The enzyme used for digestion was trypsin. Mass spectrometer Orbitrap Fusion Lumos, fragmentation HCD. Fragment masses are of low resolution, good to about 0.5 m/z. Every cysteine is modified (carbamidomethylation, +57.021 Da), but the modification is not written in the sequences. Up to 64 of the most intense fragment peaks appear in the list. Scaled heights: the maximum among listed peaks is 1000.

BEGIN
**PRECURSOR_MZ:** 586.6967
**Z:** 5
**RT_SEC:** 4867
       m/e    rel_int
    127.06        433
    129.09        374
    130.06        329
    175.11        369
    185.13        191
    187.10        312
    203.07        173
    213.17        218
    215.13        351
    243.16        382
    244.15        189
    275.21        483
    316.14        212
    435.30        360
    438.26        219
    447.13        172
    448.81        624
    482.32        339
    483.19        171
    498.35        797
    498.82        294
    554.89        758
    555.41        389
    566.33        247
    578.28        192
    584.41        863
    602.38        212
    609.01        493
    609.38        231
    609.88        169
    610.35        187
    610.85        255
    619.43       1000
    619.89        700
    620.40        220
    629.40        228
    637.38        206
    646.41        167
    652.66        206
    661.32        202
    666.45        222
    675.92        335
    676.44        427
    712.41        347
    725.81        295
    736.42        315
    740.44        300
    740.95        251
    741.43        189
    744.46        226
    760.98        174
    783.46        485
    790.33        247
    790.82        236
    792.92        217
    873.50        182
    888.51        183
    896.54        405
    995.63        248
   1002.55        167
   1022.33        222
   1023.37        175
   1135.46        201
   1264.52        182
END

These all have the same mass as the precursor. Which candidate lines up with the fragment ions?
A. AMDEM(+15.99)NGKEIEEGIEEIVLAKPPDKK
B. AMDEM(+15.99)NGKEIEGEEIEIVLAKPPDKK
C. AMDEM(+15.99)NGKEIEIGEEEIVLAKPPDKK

B, peptide AMDEM(+15.99)NGKEIEGEEIEIVLAKPPDKK.

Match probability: 0.95
Fragment matches: y2 at 275.21 | y5 at 584.41 | y6 at 712.41 | y7 at 783.46 | y8 at 896.54 | y8^2 at 448.81 | y9 at 995.63 | y9^2 at 498.35 | y10^2 at 554.89 | y11^2 at 619.43 | y12^2 at 675.92 | y13^2 at 740.44 | b2 at 203.07 | b4 at 447.13 | b9 at 1022.33 | b10 at 1135.46 | b11 at 1264.52 | b12^2 at 661.32 | b13^2 at 725.81 | b14^2 at 790.33 | y1-H2O at 129.09 | y5-H2O at 566.33 | b2-H2O at 185.13 | a2 at 175.11 | b9 isotope at 1023.37